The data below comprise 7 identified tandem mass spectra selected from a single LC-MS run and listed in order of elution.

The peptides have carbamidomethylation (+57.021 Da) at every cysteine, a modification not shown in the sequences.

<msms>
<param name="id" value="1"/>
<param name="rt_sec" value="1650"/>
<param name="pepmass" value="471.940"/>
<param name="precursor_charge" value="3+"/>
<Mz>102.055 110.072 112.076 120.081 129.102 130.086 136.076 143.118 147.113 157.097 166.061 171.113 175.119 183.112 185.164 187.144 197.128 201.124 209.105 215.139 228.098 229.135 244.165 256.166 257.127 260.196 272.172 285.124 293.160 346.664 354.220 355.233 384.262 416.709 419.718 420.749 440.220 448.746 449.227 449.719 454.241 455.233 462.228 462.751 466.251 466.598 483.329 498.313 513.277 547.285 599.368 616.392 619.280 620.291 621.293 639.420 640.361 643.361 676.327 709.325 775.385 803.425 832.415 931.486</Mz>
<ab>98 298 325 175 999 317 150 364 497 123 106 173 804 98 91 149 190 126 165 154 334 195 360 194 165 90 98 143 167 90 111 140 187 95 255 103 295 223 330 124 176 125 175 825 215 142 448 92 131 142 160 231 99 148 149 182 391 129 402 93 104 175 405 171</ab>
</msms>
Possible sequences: {"KGVVVVGVEDREK": "secure, 99%"}
Monoisotopic mass: 1412.7987 Da
Bond coverage: 8 of 12
Peak labels:
147.11,y1
547.29,y4
676.33,y5
775.39,y6
832.42,y7
416.71,y7++
931.49,y8
466.25,y8++
643.36,y12++
384.26,b4
483.33,b5
639.42,b7
129.10,y1-H2O
130.09,y1-NH3
256.17,GVV internal
355.23,GVVV internal
102.06,immonium E

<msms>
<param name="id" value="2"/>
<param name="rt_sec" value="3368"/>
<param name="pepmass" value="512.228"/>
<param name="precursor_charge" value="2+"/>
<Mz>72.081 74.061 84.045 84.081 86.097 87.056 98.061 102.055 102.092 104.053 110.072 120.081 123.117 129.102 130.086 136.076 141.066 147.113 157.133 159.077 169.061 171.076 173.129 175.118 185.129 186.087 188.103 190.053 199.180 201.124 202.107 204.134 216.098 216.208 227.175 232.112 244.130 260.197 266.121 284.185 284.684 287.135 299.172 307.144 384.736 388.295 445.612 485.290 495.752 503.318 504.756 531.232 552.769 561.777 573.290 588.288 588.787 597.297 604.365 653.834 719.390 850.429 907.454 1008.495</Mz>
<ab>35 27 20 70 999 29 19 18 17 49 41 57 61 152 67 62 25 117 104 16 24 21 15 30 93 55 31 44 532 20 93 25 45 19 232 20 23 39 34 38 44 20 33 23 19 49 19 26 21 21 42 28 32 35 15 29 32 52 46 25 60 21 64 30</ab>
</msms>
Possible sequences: {"[Acetyl]-M[Oxidation]DLEAVCK": "probable, 95%"}
Monoisotopic mass: 1022.4413 Da
Bond coverage: 4 of 7
Peak labels:
147.11,y1
307.14,y2
719.39,y6
190.05,b1
129.10,y1-H2O
130.09,y1-NH3
588.29,y5-H2O
72.08,immonium V
84.05,immonium E-H2O
84.08,immonium K-NH3
86.10,immonium L/I
102.06,immonium E
104.05,immonium M

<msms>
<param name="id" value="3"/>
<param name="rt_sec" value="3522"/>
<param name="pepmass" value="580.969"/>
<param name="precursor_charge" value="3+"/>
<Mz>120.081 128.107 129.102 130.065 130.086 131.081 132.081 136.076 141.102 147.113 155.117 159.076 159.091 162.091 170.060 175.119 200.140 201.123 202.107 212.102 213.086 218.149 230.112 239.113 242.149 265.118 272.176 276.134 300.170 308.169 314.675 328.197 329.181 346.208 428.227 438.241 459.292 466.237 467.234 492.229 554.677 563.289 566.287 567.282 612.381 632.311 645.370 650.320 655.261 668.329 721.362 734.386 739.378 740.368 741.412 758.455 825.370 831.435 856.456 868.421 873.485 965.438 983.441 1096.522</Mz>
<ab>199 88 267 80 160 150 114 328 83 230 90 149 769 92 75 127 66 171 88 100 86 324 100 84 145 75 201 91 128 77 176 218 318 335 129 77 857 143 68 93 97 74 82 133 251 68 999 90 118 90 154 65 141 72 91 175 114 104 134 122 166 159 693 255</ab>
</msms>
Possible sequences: {"GTAVHTTAEDLWIQAK": "secure, 99%"}
Monoisotopic mass: 1739.8842 Da
Bond coverage: 14 of 15
Peak labels:
147.11,y1
218.15,y2
346.21,y3
459.29,y4
645.37,y5
758.46,y6
873.49,y7
159.08,b2
230.11,b3
329.18,b4
466.24,b5
567.28,b6
668.33,b7
739.38,b8
868.42,b9
983.44,b10
492.23,b10++
1096.52,b11
129.10,y1-H2O
130.09,y1-NH3
200.14,y2-H2O
201.12,y2-NH3
328.20,y3-H2O
314.68,y5-NH3++
856.46,y7-NH3
212.10,b3-H2O
650.32,b7-H2O
721.36,b8-H2O
965.44,b10-H2O
131.08,a2
239.11,HT internal
242.15,IQ internal
272.18,LW-CO internal
300.17,LW internal
308.17,AVH internal
428.23,WIQ internal
159.09,immonium W

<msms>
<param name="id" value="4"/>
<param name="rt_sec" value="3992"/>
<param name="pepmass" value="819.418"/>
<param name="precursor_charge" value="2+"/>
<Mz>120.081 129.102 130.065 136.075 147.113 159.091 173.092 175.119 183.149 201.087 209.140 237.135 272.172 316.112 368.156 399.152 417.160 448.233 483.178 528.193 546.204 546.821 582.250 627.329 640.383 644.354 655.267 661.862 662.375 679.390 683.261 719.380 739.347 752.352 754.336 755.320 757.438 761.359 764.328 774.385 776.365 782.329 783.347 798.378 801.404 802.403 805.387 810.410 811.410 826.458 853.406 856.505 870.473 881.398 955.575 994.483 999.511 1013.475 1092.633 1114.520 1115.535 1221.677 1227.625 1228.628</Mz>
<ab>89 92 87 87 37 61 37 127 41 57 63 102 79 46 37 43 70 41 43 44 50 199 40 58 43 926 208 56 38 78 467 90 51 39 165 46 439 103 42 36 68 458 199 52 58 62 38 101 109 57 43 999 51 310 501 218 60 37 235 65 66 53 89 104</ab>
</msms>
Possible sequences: {"AEDTEHVVIPVCLR": "secure, 99%"}
Monoisotopic mass: 1636.8243 Da
Bond coverage: 10 of 13
Peak labels:
175.12,y1
448.23,y3
644.35,y5
757.44,y6
856.51,y7
955.58,y8
1092.63,y9
546.82,y9++
1221.68,y10
661.86,y11++
719.38,y12++
201.09,b2
316.11,b3
417.16,b4
546.20,b5
683.26,b6
782.33,b7
881.40,b8
994.48,b9
627.33,y5-NH3
399.15,b4-H2O
528.19,b5-H2O
173.09,a2
655.27,a6
754.34,a7
853.41,a8
810.41,prec-H2O++
209.14,HV-CO internal
237.14,HV internal
368.16,TEH internal

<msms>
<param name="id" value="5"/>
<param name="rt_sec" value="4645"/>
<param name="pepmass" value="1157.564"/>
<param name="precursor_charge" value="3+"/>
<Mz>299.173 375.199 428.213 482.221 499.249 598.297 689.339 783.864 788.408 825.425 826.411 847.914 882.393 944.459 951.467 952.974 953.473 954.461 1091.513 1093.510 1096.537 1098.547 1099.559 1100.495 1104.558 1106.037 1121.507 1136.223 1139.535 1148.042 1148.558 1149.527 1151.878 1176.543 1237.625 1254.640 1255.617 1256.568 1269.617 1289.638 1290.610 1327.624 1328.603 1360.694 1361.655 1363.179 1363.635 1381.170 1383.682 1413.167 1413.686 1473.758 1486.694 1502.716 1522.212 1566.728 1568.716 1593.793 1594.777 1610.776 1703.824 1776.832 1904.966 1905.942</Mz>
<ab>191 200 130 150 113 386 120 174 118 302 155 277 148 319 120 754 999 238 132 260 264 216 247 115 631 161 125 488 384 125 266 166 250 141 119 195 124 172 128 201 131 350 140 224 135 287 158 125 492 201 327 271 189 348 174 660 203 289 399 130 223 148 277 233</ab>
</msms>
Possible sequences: {"ANLEAFTADKDIAITSDKPAAAVGM[Oxidation]AGSFTDAER": "probable, 90%"}
Monoisotopic mass: 3469.6671 Da
Bond coverage: 14 of 33
Peak labels:
375.20,y3
882.39,y8
1256.57,y12
1566.73,y16
783.86,y16++
847.91,y17++
1091.51,y22++
1269.62,y25++
1413.17,y28++
1486.69,y29++
1522.21,y30++
299.17,b3
428.21,b4
499.25,b5
1176.54,b11
1289.64,b12
1360.69,b13
1473.76,b14
1776.83,b17
1904.97,b18
952.97,b18++
1502.72,y16-CH4SO
1139.54,y23-NH3++
1237.63,y25-CH4SO++
482.22,b5-NH3
944.46,b18-NH3++
1099.56,b22-NH3++
1148.56,a11
1136.22,prec-CH4SO+++
1151.88,prec-NH3+++
953.47,b18++ isotope

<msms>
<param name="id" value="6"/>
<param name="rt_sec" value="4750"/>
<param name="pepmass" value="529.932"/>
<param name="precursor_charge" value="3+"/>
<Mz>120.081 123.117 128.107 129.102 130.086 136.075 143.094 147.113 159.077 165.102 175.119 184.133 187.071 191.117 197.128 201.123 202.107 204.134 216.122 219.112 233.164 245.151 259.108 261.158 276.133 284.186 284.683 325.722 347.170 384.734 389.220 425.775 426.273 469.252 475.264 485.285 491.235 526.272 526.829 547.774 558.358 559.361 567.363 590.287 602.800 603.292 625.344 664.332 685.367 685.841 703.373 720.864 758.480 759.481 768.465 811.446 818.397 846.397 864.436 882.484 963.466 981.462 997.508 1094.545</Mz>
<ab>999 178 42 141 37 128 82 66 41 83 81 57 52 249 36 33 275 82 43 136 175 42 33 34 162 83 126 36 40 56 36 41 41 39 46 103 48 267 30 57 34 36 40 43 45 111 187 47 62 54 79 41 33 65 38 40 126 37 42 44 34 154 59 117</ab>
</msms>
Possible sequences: {"FAFQLYDLDRDGK": "secure, 99%"}
Monoisotopic mass: 1586.7729 Da
Bond coverage: 10 of 12
Peak labels:
147.11,y1
204.13,y2
475.26,y4
590.29,y5
703.37,y6
818.40,y7
981.46,y8
491.24,y8++
1094.55,y9
547.77,y9++
720.86,y12++
219.11,b2
129.10,y1-H2O
130.09,y1-NH3
685.37,y6-H2O
602.80,y10-H2O++
603.29,y10-NH3++
191.12,a2
276.13,FQ internal
347.17,AFQ internal
389.22,FQL internal
120.08,immonium F
136.08,immonium Y
Another precursor seems to contribute: FISDKDASVVGFFR/3 at m/z 529.94, with y1 175.12, b2 261.16, y3 469.25, y5 625.34, y7 811.45, y8 882.48, y9 997.51

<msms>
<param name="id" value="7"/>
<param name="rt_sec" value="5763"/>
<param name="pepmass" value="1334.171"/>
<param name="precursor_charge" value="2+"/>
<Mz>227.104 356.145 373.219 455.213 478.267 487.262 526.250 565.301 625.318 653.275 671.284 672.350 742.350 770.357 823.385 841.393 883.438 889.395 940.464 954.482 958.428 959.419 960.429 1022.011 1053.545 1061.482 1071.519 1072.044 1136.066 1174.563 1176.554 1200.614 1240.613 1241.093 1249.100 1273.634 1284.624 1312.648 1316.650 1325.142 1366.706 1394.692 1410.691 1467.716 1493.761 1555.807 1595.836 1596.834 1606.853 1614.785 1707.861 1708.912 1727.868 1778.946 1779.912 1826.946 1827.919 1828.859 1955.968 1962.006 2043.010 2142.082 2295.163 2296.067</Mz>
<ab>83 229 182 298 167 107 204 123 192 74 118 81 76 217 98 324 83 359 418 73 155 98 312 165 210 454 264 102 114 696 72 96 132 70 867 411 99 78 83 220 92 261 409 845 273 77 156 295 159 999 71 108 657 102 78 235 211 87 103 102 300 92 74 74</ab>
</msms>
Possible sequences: {"VAPEEVSEVIFGHVLTAGCGQNPTR": "probable, 90%"}
Monoisotopic mass: 2666.3122 Da
Bond coverage: 19 of 24
Peak labels:
373.22,y3
487.26,y4
672.35,y6
889.40,y8
960.43,y9
1061.48,y10
1174.56,y11
1273.63,y12
1410.69,y13
1467.72,y14
1614.79,y15
1727.87,y16
1826.95,y17
1955.97,y18
2043.01,y19
1022.01,y19++
2142.08,y20
1136.07,y21++
1249.10,y23++
1284.62,y24++
526.25,b5
625.32,b6
841.39,b8
940.46,b9
1053.55,b10
1200.61,b11
1394.69,b13
1493.76,b14
1606.85,b15
1778.95,b17
1240.61,y23-NH3++
823.39,b8-H2O
1366.71,a13
1325.14,prec-H2O++
227.10,PE internal
356.15,PEE internal
455.21,PEEV internal
671.28,PEEVSE internal

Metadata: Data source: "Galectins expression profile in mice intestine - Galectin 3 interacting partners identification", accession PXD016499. The material is from Mus musculus. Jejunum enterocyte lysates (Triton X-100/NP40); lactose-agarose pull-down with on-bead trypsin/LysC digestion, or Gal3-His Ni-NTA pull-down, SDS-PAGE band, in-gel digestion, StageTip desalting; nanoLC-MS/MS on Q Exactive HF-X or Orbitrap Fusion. Recorded for this sample: strain: C57BL/6; material: jejunum enterocytes. Proteolytic enzyme: trypsin. Dissociation method: HCD.